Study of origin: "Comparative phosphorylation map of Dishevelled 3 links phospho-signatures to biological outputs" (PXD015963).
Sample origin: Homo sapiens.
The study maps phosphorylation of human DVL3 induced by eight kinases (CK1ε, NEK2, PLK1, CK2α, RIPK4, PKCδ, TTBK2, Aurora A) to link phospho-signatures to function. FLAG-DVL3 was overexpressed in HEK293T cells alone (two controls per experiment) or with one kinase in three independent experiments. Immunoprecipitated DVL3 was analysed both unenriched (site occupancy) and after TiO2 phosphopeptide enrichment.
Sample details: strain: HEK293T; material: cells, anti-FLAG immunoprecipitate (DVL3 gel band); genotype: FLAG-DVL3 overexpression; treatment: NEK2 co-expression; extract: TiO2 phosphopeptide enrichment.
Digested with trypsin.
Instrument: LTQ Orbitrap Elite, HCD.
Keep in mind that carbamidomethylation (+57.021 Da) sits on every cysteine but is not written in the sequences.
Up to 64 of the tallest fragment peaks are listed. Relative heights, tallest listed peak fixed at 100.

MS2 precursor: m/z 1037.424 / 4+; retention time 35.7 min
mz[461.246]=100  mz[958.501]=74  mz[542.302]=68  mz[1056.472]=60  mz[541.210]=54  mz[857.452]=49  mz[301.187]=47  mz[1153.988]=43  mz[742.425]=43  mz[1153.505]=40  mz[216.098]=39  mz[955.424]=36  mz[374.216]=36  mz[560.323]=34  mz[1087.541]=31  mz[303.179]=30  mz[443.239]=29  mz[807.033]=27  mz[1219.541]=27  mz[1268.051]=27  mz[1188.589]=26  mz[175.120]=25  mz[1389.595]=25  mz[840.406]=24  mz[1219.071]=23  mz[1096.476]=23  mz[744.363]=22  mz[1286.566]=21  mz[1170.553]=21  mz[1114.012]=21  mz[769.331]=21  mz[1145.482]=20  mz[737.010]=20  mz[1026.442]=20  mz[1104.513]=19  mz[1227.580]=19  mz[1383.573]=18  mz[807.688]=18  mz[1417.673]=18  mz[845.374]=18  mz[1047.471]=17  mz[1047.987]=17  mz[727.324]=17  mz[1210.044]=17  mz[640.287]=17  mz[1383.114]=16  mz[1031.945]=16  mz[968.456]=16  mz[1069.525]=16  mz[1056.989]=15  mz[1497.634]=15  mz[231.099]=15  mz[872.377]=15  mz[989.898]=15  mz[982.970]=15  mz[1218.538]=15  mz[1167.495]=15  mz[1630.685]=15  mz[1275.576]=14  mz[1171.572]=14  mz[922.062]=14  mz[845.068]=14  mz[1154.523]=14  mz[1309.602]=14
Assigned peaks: 175.120 y1; 216.098 b3; 231.099 internal-TE; 303.179 y2; 374.216 y3; 443.239 y4-H3PO4; 541.210 y4; 542.302 y5-H3PO4; 640.287 y5; 742.425 y7-H3PO4; 744.363 b8; 840.406 y7; 857.452 y8-H3PO4; 872.377 y15++; 955.424 y8; 958.501 y9-H3PO4; 1031.945 b21-H3PO4++; 1056.472 y9; 1087.541 y10-H3PO4; 1096.476 b22-H3PO4++; 1153.505 b23-H3PO4++; 1167.495 y10-H2O; 1188.589 y11-H3PO4; 1210.044 b24-H3PO4++; 1286.566 y11; 1383.573 y12-H2O; 1389.595 b13; 1417.673 y13-H3PO4; 1497.634 y13-H2O; 1630.685 y14
Peptide candidates:
1. TGGIGDSRPPS[+79.9663]FHPHAGGGS[+79.9663]QENLDNDTETDSLVS[+79.9663]AQR (confidence 70%)
2. TGGIGDSRPPS[+79.9663]FHPHAGGGS[+79.9663]QENLDNDTETDS[+79.9663]LVSAQR (confidence 5%)
3. TGGIGDS[+79.9663]RPPSFHPHAGGGS[+79.9663]QENLDNDTETDSLVS[+79.9663]AQR (confidence 5%)
The fragments leave the site open.
Protein: Segment polarity protein dishevelled homolog DVL-3 (DVL3, Q92997)
Position in protein: 106-143
Organism: Homo sapiens
Neutral mass: 4145.667 Da